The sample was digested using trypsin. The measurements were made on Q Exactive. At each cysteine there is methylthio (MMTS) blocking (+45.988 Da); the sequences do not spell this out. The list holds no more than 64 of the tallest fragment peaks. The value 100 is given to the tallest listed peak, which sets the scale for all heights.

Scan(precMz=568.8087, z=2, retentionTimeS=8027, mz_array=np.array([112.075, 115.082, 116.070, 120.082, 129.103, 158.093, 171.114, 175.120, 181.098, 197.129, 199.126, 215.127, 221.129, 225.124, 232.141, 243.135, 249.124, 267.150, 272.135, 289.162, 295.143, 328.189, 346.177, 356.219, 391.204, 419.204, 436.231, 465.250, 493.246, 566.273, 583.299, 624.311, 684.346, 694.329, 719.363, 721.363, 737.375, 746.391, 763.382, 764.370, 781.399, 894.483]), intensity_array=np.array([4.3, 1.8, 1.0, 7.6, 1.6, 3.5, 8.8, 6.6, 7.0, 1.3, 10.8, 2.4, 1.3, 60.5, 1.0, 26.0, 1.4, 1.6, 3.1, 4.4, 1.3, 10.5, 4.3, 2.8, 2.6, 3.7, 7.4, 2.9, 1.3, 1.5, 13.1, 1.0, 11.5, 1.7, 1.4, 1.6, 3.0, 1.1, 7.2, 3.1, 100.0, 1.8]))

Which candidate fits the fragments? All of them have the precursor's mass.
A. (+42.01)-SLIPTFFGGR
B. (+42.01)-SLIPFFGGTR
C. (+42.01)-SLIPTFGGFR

A, that is, (+42.01)-SLIPTFFGGR. Compare the matched b and y ions: 11 for A, 7 for B and 9 for C.

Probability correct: 0.99
Ion assignments: 781.399: y7+; 225.124: b2-H2O+; 243.135: b2+; 583.299: y5+; 684.346: y6+; 120.082: immonium F; 436.231: y4+; 763.382: y7-H2O+; 175.120: y1+; 289.162: y3+; 346.177: internal-PTF; 419.204: y4-NH3+; 158.093: y1-NH3+; 764.370: y7-NH3+; 272.135: y3-NH3+; 356.219: b3+; 391.204: y7++; 894.483: y8+; 267.150: internal-FF-CO; 566.273: y5-NH3+; 249.124: internal-TF; 221.129: internal-TF-CO; 493.246: internal-PTFF; 295.143: internal-FF; 232.141: y2+